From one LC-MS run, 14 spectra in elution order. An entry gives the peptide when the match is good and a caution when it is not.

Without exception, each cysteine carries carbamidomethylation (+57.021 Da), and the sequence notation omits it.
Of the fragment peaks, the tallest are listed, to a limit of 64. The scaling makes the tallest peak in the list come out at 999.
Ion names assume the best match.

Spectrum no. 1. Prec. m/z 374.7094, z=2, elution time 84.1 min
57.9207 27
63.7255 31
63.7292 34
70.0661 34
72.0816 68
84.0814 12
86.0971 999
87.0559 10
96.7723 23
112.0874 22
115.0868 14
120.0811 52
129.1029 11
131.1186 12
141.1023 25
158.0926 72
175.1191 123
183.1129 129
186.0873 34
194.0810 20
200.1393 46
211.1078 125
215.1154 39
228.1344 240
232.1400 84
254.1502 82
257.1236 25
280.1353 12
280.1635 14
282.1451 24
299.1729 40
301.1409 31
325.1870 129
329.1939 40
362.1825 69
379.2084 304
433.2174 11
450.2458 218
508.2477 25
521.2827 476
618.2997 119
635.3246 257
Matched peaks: 86.0971 (imm L/I), 87.0559 (imm N), 112.0874 (imm R-NH3), 120.0811 (imm F), 158.0926 (y1-NH3), 175.1191 (y1), 186.0873 (internal-NA), 200.1393 (a2), 211.1078 (b2-NH3), 215.1154 (y2-NH3), 228.1344 (b2), 232.1400 (y2), 257.1236 (internal-NAA), 282.1451 (b3-NH3), 299.1729 (b3), 362.1825 (y3-NH3), 379.2084 (y3), 433.2174 (y4-NH3), 450.2458 (y4), 521.2827 (y5), 618.2997 (y6-NH3), 635.3246 (y6)
Top candidate: LNAAFGR, 0.99
Precursor error: +2.0 ppm
Backbone bonds with an ion: 6 of 6
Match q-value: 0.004
Measured neutral mass: 747.404 Da

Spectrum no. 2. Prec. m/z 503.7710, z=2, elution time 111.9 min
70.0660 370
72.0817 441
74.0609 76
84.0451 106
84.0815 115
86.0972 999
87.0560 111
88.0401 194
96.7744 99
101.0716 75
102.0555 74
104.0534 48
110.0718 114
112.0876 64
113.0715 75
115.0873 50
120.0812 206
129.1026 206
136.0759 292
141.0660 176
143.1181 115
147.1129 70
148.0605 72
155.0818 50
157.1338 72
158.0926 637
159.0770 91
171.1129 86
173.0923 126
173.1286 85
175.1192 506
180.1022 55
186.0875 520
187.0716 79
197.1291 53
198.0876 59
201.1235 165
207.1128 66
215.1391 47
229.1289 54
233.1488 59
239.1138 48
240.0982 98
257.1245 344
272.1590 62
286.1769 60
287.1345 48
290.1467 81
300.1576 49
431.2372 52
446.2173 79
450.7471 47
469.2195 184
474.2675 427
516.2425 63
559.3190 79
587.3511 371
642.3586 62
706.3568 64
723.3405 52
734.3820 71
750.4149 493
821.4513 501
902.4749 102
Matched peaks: 84.0451 (imm E-H2O), 86.0972 (imm L/I), 87.0560 (a1), 102.0555 (imm E), 112.0876 (imm R-NH3), 136.0759 (imm Y), 143.1181 (internal-LG-CO), 158.0926 (a2), 171.1129 (internal-LG), 175.1192 (y1), 186.0875 (b2), 229.1289 (a3), 239.1138 (b3-H2O), 240.0982 (b3-NH3), 257.1245 (b3), 287.1345 (y2-NH3), 300.1576 (internal-GIE), 474.2675 (y4), 516.2425 (b5-NH3), 587.3511 (y5), 750.4149 (y6), 821.4513 (y7)
Top candidate: NAAYLGIER, 0.99
Precursor error: +3.1 ppm
Backbone bonds with an ion: 5 of 8
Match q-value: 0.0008
Measured neutral mass: 1005.527 Da

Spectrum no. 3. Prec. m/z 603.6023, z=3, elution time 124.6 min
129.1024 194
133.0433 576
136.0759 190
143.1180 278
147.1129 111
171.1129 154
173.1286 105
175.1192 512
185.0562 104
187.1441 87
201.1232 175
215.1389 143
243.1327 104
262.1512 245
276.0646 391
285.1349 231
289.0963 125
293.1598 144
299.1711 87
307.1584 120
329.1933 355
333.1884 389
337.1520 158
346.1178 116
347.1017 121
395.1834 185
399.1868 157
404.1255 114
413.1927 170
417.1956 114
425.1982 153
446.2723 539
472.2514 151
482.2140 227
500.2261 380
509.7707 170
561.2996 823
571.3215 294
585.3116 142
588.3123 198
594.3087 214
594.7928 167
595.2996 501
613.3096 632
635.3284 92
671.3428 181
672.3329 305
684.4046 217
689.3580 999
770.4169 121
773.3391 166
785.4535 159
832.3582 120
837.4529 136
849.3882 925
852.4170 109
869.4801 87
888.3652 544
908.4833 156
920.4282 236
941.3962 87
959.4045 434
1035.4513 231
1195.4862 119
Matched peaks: 133.0433 (imm C(cam)), 173.1286 (internal-SL-CO), 175.1192 (y1), 201.1232 (internal-SL), 276.0646 (internal-CD), 285.1349 (b2), 289.0963 (internal-CQ), 307.1584 (b5^2), 347.1017 (internal-CDA), 395.1834 (b3-H2O), 413.1927 (b3), 425.1982 (y7^2), 472.2514 (y4-H2O), 482.2140 (b4-H2O), 500.2261 (b4), 561.2996 (y5), 585.3116 (a5), 595.2996 (b5-H2O), 613.3096 (b5), 671.3428 (y6-H2O), 672.3329 (y6-NH3), 689.3580 (y6), 773.3391 (b6), 832.3582 (y7-NH3), 849.3882 (y7), 888.3652 (b7), 920.4282 (y8), 941.3962 (b8-H2O), 959.4045 (b8), 1035.4513 (y9), 1195.4862 (y10)
Top candidate: HFQSLCDACQALSDR as its M+1 isotope, 0.99
Backbone bonds with an ion: 10 of 14
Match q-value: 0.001
Measured neutral mass: 1807.785 Da (M+1 peak)

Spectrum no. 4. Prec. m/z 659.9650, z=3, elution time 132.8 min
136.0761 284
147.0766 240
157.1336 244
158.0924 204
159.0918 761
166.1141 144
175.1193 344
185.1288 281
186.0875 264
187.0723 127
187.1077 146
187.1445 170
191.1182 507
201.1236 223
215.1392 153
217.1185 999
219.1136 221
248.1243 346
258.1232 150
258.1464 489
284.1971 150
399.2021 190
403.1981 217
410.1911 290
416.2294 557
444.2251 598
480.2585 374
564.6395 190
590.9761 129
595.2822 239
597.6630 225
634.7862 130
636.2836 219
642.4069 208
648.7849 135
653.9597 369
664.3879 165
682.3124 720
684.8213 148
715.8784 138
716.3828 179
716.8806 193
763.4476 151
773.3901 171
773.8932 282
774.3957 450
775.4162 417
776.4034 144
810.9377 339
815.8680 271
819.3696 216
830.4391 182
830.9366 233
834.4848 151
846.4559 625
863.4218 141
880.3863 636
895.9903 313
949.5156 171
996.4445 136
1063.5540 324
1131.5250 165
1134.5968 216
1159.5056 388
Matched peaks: 136.0761 (imm Y), 158.0924 (y1-NH3), 175.1193 (y1), 191.1182 (a2), 219.1136 (b2), 410.1911 (y7^2), 480.2585 (y4), 595.2822 (y5), 636.2836 (y15^3), 648.7849 (b10^2), 653.9597 (prec-H2O^3), 682.3124 (y6), 684.8213 (y11^2), 815.8680 (y13^2), 819.3696 (y7), 880.3863 (y14^2), 996.4445 (b8), 1159.5056 (b9)
Top candidate: AFEFDRETYHSDGTFR, 0.99
Precursor error: +4.0 ppm
Backbone bonds with an ion: 10 of 15
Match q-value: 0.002
Measured neutral mass: 1976.873 Da

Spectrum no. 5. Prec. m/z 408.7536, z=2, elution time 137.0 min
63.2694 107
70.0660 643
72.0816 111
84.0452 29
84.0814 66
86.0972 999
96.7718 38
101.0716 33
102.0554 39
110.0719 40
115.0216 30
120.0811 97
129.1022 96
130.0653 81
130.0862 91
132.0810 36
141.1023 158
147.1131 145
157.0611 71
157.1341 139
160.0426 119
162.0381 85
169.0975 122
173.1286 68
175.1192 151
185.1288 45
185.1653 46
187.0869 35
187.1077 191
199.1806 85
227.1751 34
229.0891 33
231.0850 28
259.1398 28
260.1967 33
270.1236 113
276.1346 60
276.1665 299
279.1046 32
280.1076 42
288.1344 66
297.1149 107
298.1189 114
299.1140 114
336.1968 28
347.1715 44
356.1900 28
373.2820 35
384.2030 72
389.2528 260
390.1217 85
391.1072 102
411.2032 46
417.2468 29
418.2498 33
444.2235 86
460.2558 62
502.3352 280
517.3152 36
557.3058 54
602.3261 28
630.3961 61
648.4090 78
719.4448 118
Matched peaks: 70.0660 (imm P), 84.0452 (imm Q-NH3), 84.0814 (imm K-NH3), 86.0972 (imm L/I), 101.0716 (imm Q), 120.0811 (imm F), 129.1022 (y1-H2O), 130.0862 (y1-NH3), 141.1023 (a2), 147.1131 (y1), 169.0975 (b2), 260.1967 (y2), 347.1715 (internal-AFQ), 373.2820 (y3), 444.2235 (b4), 460.2558 (internal-AFQL), 557.3058 (b5), 648.4090 (y5), 719.4448 (y6)
Top candidate: PAFQLIK, 0.55
Measured neutral mass: 815.493 Da

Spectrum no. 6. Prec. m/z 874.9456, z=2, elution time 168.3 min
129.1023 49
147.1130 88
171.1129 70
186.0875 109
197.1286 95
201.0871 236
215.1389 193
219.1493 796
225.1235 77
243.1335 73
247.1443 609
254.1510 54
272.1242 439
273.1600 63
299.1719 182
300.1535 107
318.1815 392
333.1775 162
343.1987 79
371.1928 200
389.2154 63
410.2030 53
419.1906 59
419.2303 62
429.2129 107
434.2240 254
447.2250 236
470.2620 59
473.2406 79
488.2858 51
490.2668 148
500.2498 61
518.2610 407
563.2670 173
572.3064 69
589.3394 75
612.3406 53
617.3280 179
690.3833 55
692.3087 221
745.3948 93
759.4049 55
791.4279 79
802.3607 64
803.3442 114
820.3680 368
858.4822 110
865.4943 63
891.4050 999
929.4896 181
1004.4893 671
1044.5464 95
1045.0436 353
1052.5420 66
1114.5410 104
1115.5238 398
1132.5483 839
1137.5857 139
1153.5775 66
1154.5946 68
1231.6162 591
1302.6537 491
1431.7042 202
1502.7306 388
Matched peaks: 129.1023 (y1-H2O), 147.1130 (y1), 171.1129 (internal-VA), 201.0871 (internal-AE), 219.1493 (a2), 247.1443 (b2), 272.1242 (internal-AEA), 299.1719 (internal-AVQ), 300.1535 (internal-VAE), 318.1815 (b3), 333.1775 (y3), 371.1928 (internal-VAEA), 419.2303 (a4), 429.2129 (b4-H2O), 434.2240 (y4), 447.2250 (b4), 490.2668 (a5), 500.2498 (b5-H2O), 518.2610 (b5), 563.2670 (y5), 617.3280 (b6), 692.3087 (y6), 745.3948 (b7), 802.3607 (y7-H2O), 803.3442 (y7-NH3), 820.3680 (y7), 891.4050 (y8), 1004.4893 (y9), 1114.5410 (y10-H2O), 1115.5238 (y10-NH3), 1132.5483 (y10), 1231.6162 (y11), 1302.6537 (y12), 1431.7042 (y13), 1502.7306 (y14)
Top candidate: FVAEAVQLAQEETGEK, 0.99
Precursor error: +7.9 ppm
Backbone bonds with an ion: 13 of 15
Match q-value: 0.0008
Measured neutral mass: 1747.877 Da

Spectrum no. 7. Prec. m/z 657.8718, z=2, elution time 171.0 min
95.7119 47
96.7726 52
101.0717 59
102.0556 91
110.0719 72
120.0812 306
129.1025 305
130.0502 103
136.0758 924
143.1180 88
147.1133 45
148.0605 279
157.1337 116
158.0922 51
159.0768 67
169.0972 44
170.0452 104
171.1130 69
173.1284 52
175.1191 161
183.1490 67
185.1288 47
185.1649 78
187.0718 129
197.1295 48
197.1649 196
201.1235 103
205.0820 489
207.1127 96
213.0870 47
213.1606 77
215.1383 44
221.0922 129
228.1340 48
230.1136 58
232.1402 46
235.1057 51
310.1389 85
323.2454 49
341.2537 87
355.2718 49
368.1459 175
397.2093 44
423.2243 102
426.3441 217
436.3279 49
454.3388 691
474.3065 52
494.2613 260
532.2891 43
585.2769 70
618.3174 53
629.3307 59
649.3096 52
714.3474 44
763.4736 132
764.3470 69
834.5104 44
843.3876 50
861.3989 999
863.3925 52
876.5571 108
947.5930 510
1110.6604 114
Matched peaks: 102.0556 (imm E), 130.0502 (y1-H2O), 136.0758 (imm Y), 148.0605 (y1), 157.1337 (internal-LA-CO), 185.1288 (internal-LA), 185.1649 (internal-LV-CO), 187.0718 (y2-H2O), 205.0820 (y2), 207.1127 (internal-AY-CO), 213.0870 (internal-PD), 213.1606 (internal-LV), 221.0922 (internal-YG), 235.1057 (internal-AY), 310.1389 (internal-PPD), 323.2454 (b3-H2O), 341.2537 (b3), 368.1459 (y3), 397.2093 (internal-PDLA), 423.2243 (internal-IPPD), 426.3441 (a4), 436.3279 (b4-H2O), 454.3388 (b4), 494.2613 (internal-PPDLA), 763.4736 (b7), 764.3470 (y7), 843.3876 (y8-H2O), 861.3989 (y8), 876.5571 (b8), 947.5930 (b9), 1110.6604 (b10)
Top candidate: KLVIPPDLAYGE, 0.99
Precursor error: +4.5 ppm
Backbone bonds with an ion: 8 of 11
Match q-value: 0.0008
Measured neutral mass: 1313.729 Da

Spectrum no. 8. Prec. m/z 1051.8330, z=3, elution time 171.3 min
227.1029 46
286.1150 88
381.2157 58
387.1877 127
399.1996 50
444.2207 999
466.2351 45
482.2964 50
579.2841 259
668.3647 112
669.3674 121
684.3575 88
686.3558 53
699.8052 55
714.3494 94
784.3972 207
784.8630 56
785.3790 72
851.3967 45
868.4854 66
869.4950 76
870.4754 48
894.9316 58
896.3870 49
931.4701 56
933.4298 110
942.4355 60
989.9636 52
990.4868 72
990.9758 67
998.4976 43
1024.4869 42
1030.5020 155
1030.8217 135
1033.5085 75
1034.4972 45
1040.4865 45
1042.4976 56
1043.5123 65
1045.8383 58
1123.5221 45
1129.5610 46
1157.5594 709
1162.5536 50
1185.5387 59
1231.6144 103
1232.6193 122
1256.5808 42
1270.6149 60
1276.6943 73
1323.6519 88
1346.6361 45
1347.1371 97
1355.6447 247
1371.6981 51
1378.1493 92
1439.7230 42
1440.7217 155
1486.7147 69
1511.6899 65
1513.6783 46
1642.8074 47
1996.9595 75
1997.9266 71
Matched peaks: 227.1029 (internal-PE), 444.2207 (y4), 466.2351 (y8^2), 579.2841 (y10^2), 686.3558 (y12^2), 699.8052 (b14^2), 714.3494 (internal-PEFPKD), 784.3972 (y7), 784.8630 (b16^2), 896.3870 (b9), 931.4701 (y8), 933.4298 (b19-H2O^2), 942.4355 (b19^2), 989.9636 (b20-H2O^2), 1030.5020 (prec-CH4SO^3), 1042.4976 (y9-H2O), 1045.8383 (prec-H2O^3), 1123.5221 (b12), 1129.5610 (y21^2), 1157.5594 (y10), 1185.5387 (b23^2), 1346.6361 (b26-H2O^2), 1347.1371 (b26-NH3^2), 1355.6447 (b26^2), 1371.6981 (y12), 1486.7147 (y13), 1511.6899 (b15), 1642.8074 (y15), 1996.9595 (b20)
Top candidate: EGDVKGSSNAGVM(+15.99)QLGVDTLPEFPKDPGDR and a sodium ion in place of a proton (+21.982 Da), position not fixed by the fragments, 0.40
Measured neutral mass: 3152.477 Da

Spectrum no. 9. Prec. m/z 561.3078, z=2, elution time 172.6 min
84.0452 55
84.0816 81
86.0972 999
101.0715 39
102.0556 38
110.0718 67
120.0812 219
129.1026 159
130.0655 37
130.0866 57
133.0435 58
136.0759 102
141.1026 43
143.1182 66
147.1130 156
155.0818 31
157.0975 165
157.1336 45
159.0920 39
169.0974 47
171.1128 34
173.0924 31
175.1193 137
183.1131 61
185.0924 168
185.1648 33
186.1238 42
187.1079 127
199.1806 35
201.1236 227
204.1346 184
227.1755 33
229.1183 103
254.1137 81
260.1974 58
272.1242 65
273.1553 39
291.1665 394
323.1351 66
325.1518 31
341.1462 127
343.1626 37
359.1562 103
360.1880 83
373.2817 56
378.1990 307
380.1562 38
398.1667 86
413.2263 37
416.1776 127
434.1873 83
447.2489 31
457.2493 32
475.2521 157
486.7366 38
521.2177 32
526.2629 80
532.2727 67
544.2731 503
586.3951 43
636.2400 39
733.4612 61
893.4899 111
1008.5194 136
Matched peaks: 84.0816 (imm K-NH3), 86.0972 (imm L/I), 120.0812 (imm F), 129.1026 (y1-H2O), 130.0866 (y1-NH3), 133.0435 (imm C(cam)), 147.1130 (y1), 201.1236 (a2), 229.1183 (b2), 260.1974 (y2), 373.2817 (y3), 447.2489 (y7^2), 521.2177 (internal-CFNV), 586.3951 (y5), 733.4612 (y6), 893.4899 (y7), 1008.5194 (y8)
Top candidate: IDCFNVLLK, 0.95
Precursor error: +5.3 ppm
Backbone bonds with an ion: 7 of 8
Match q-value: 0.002
Measured neutral mass: 1120.601 Da

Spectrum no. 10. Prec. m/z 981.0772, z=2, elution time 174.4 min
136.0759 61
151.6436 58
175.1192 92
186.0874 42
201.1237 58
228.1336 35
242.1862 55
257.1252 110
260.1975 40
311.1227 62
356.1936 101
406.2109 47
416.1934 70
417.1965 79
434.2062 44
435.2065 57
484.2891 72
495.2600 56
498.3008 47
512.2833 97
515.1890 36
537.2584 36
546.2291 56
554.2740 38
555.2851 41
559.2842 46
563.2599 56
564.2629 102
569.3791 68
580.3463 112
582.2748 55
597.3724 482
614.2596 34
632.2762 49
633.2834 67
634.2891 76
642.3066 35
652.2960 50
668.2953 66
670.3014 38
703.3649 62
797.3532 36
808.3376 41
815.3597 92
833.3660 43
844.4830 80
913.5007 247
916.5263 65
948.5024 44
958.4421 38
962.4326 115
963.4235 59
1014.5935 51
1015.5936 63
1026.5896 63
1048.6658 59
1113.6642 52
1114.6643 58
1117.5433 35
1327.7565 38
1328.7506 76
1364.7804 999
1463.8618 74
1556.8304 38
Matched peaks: nothing assigned
Top candidate: no reliable match
Measured neutral mass: 1960.140 Da

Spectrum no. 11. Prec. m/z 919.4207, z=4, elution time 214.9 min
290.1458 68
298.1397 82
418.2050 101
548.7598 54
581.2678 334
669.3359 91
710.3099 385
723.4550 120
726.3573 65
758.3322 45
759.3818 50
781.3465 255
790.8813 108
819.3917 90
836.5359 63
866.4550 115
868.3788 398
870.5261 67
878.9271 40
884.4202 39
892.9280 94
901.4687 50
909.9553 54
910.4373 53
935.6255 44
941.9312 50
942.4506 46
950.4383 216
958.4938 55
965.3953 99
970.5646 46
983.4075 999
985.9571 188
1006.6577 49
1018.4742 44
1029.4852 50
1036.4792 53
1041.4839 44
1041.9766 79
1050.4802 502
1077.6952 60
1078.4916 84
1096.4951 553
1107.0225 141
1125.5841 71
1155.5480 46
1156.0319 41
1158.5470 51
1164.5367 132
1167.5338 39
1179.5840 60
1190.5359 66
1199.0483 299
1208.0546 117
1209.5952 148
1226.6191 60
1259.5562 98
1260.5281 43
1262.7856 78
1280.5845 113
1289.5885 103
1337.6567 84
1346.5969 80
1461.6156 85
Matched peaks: nothing assigned
Top candidate: unidentified
Measured neutral mass: 3673.654 Da

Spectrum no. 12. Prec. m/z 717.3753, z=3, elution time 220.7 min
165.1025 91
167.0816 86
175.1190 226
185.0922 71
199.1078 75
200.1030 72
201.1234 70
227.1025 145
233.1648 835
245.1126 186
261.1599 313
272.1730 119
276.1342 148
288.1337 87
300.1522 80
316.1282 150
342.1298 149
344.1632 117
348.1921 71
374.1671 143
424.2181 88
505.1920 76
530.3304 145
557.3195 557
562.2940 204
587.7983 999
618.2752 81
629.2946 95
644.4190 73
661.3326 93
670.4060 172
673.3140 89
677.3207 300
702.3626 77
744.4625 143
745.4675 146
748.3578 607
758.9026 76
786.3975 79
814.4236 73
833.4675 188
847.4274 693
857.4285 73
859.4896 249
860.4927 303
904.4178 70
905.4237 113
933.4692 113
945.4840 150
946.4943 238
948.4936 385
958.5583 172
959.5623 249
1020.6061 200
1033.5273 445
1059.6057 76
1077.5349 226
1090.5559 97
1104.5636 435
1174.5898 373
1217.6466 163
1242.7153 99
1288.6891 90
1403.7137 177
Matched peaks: 175.1190 (y1), 200.1030 (b2), 847.4274 (b8), 860.4927 (y8), 946.4943 (b9), 1104.5636 (y10), 1174.5898 (b11)
Top candidate: AQGYSLNLVVEDSGVVETLR as its M+1 isotope, 0.15; or GVTFNLTNLRDADLSGADLR as its M+2 isotope, 0.10; or GVTFN(+0.98)LTNLRDADLSGADLR as its M+1 isotope, 0.05
Measured neutral mass: 2149.104 Da (M+1 peak)

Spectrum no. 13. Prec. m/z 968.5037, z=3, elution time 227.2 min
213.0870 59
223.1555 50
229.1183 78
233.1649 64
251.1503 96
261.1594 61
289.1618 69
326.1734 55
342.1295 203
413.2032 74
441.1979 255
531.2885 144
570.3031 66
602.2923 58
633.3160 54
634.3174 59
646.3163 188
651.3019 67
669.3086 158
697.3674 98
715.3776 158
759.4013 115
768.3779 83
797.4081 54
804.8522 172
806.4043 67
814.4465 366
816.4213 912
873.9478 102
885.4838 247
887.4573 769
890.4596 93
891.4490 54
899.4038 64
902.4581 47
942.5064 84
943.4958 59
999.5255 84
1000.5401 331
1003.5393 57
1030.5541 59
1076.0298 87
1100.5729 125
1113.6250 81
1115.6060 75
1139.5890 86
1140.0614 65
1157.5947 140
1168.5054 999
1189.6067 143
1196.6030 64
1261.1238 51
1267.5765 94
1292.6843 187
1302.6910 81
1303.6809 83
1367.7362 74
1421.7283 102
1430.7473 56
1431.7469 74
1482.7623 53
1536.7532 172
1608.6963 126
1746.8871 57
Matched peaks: nothing assigned
Top candidate: no peptide assigned
Measured neutral mass: 2902.489 Da

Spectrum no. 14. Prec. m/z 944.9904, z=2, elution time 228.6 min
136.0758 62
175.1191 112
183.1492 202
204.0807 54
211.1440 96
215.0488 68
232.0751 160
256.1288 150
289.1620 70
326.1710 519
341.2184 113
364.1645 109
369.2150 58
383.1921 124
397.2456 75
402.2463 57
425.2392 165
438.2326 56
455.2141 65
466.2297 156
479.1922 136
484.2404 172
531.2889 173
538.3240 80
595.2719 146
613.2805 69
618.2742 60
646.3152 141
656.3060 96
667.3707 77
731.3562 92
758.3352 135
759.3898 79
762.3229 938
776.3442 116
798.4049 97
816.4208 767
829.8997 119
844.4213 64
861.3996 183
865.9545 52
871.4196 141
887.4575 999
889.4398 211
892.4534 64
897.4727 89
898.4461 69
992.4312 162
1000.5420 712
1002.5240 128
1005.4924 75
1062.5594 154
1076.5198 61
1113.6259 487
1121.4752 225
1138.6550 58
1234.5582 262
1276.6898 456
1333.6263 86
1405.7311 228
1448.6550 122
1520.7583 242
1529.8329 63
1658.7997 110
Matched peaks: 136.0758 (imm Y), 175.1191 (y1), 183.1492 (internal-PL-CO), 211.1440 (internal-PL), 256.1288 (b3), 289.1620 (y2), 326.1710 (internal-PLD), 341.2184 (a4), 369.2150 (b4), 383.1921 (internal-GPLD), 402.2463 (y3), 455.2141 (internal-PLDE), 466.2297 (b5-H2O), 484.2404 (b5), 531.2889 (y4), 595.2719 (b6-H2O), 613.2805 (b6), 618.2742 (internal-PLDEY), 646.3152 (y5), 731.3562 (internal-PLDEYL), 758.3352 (b7-H2O), 776.3442 (b7), 798.4049 (y7-H2O), 816.4208 (y7), 865.9545 (y15^2), 871.4196 (b8-H2O), 887.4575 (y8), 1000.5420 (y9), 1113.6259 (y10), 1276.6898 (y11), 1405.7311 (y12), 1520.7583 (y13)
Top candidate: TGPLDEYLIAGLDEINR, 0.99
Precursor error: +4.5 ppm
Backbone bonds with an ion: 14 of 16
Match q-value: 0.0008
Measured neutral mass: 1887.966 Da

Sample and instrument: Peptides were produced with trypsin as the protease. The spectra come from Q Exactive, and fragmentation was by HCD.